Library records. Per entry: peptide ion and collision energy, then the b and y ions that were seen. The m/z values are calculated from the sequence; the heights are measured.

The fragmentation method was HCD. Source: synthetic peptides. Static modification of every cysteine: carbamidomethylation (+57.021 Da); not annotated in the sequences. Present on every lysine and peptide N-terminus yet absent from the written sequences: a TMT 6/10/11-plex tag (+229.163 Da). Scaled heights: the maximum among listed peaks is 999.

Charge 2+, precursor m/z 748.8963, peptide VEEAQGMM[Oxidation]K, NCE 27
329.24 861 b1
376.28 517 y1
458.28 827 b2
523.31 207 y2
587.32 999 b3
658.36 586 b4
711.37 689 y4
786.42 689 b5
839.43 344 y5
843.44 138 b6
910.47 344 y6
974.48 310 b7
1039.51 413 y7
1121.52 138 b8
1168.55 448 y8

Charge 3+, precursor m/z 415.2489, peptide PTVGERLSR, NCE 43
175.12 999 y1
262.15 240 y2
266.17 50 y4^2
327.22 30 b1
359.20 60 y6^2
375.24 240 y3
408.74 40 y7^2
428.27 559 b2
435.26 30 b6^2
459.26 40 y8^2
527.34 80 b3
584.36 90 b4
660.38 70 y5
713.40 40 b5
717.40 60 y6

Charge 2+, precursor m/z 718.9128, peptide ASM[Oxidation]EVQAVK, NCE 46
301.21 639 b1
376.28 999 y1
388.24 546 b2
475.34 463 y2
535.27 31 b3
546.38 433 y3
664.32 103 b4
674.44 237 y4
763.39 51 b5
773.51 144 y5
891.44 62 b6
902.55 82 y6
962.48 31 b7

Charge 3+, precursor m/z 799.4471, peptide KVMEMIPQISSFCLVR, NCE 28
175.12 28 y1
343.75 14 b2^2
409.27 28 b3^2
473.79 98 b4^2
539.31 366 b5^2
595.86 999 b6^2
603.82 352 y10^2
644.38 28 b7^2
660.36 14 y11^2
708.41 84 b8^2
764.95 56 b9^2
781.40 28 y6
808.47 14 b10^2
868.43 70 y7
981.52 42 y8
1077.62 28 b5
1109.58 14 y9
1190.70 98 b6
1206.63 211 y10

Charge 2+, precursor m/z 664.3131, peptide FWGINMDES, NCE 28
106.05 50 y1
235.09 120 y2
350.12 80 y3
377.24 140 b1
481.16 40 y4
563.32 230 b2
620.34 599 b3
733.42 999 b4
847.47 949 b5
978.51 380 b6
1093.53 529 b7
1222.58 40 b8

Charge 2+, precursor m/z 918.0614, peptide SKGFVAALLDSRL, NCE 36
288.20 20 y2
317.20 30 b1
375.24 999 y3
490.26 40 y4
524.83 90 b6^2
560.35 240 b7^2
603.35 10 y5
616.89 200 b8^2
673.43 60 b9^2
674.46 50 b2
716.43 20 y6
730.95 150 b10^2
759.96 40 y12^2
774.46 20 b11^2
787.47 40 y7
852.51 110 b12^2
858.50 40 y8
878.55 70 b4
957.57 30 y9
977.62 80 b5
1048.66 80 b6
1104.64 10 y10
1119.69 80 b7
1161.66 40 y11
1232.78 70 b8
1345.86 40 b9
1460.89 280 b10
1518.92 10 y12

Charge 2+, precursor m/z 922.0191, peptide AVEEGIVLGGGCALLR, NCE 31
175.12 659 y1
288.20 90 y2
301.21 999 b1
400.28 629 b2
401.29 280 y3
472.32 50 y4
529.32 539 b3
632.35 30 y5
658.36 460 b4
689.38 40 y6
715.38 340 b5
722.38 20 y14^2
746.40 80 y7
803.42 310 y8
828.47 440 b6
916.50 260 y9
927.53 380 b7
1015.57 170 y10
1040.62 150 b8
1097.64 30 b9
1128.66 30 y11
1154.66 20 b10
1185.68 130 y12
1314.72 40 y13
1443.76 60 y14

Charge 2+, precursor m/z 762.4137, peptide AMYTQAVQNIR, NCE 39
175.12 709 y1
288.20 180 y2
301.21 999 b1
402.25 130 y3
432.25 689 b2
530.30 130 y4
595.31 430 b3
629.37 120 y5
696.36 320 b4
700.41 200 y6
824.42 599 b5
828.47 220 y7
895.45 839 b6
929.52 330 y8
994.52 320 b7
1092.58 360 y9
1122.58 110 b8
1223.62 410 y10
1236.62 60 b9

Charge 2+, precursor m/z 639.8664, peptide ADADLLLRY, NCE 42
182.08 20 y1
301.21 70 b1
338.18 40 y2
416.23 210 b2
451.27 30 y3
487.27 70 b3
549.33 20 b8^2
564.35 30 y4
602.30 999 b4
677.43 310 y5
715.38 509 b5
792.46 20 y6
828.47 210 b6
863.50 150 y7
941.55 50 b7
978.53 30 y8

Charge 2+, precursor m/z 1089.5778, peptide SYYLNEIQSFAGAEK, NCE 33
317.20 440 b1
376.28 859 y1
480.27 659 b2
505.32 420 y2
576.36 230 y3
633.38 769 y4
643.33 949 b3
704.41 589 y5
756.41 629 b4
851.48 350 y6
870.46 470 b5
938.51 649 y7
999.50 999 b6
1066.57 629 y8
1112.58 500 b7
1179.66 350 y9
1240.64 350 b8
1308.70 160 y10
1327.67 150 b9
1422.74 300 y11
1474.74 70 b10
1535.83 150 y12
1545.78 90 b11
1602.80 40 b12
1673.84 50 b13
1698.89 70 y13
1802.88 30 b14
1861.95 30 y14

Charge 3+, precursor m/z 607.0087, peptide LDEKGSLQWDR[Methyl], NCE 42
189.13 999 y1
304.16 40 y2
343.25 110 b1
458.28 250 b2
472.79 30 b4^2
490.24 30 y3
501.31 40 b5^2
544.82 140 b6^2
601.36 70 b7^2
616.85 30 y8^2
618.30 30 y4
665.39 80 b8^2
681.37 70 y9^2
731.38 30 y5
738.89 20 y10^2
815.95 40 b10^2
818.42 20 y6
875.44 50 y7
1476.76 20 y10